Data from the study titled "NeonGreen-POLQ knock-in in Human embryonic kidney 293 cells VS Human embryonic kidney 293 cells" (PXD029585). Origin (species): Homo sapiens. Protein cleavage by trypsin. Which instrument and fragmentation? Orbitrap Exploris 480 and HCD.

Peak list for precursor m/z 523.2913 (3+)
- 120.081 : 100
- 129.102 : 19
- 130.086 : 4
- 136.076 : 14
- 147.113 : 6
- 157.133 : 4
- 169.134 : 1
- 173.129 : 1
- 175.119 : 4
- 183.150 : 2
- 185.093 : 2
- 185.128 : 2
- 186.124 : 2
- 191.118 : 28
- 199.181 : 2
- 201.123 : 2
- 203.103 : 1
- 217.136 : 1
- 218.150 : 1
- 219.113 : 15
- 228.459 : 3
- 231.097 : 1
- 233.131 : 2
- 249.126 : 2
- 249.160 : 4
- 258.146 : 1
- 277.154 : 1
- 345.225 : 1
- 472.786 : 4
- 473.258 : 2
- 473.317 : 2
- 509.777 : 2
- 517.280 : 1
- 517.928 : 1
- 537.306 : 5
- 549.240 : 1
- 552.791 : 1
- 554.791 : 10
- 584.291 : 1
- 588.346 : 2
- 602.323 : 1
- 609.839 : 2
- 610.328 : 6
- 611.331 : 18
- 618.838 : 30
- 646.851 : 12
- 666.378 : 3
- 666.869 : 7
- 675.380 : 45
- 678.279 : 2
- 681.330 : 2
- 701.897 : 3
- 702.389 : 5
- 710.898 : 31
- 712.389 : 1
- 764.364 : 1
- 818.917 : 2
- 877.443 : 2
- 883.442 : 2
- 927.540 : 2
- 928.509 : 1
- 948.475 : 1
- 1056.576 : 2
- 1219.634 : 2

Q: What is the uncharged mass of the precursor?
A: 1566.852 Da, calculated as (m/z − 1.00728) × 3.

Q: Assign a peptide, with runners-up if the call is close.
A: FAIYETVRDRVAK [0.99]

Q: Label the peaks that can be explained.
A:
- 147.113: y1 +K
- 218.150: y2 +A
- 473.317: y4 +RV
- 588.346: y5 +D
- 472.786: y8^2 +TVR
- 537.306: y9^2 +E
- 618.838: y10^2 +Y
- 675.380: y11^2 +I
- 710.898: y12^2 +A
- 219.113: b2 +FA
- 129.102: y1-H2O
- 130.086: y1-NH3
- 201.123: y2-NH3
- 927.540: y8-NH3
- 1056.576: y9-NH3
- 1219.634: y10-NH3
- 609.839: y10-H2O^2
- 610.328: y10-NH3^2
- 666.378: y11-H2O^2
- 701.897: y12-H2O^2
- 702.389: y12-NH3^2
- 191.118: a2
- 157.133: int(AI-CO)
- 185.128: int(AI)
- 203.103: int(ET-CO)
- 231.097: int(ET)
- 249.160: int(IY-CO)
- 277.154: int(IY)
- 120.081: immonium F
- 136.076: immonium Y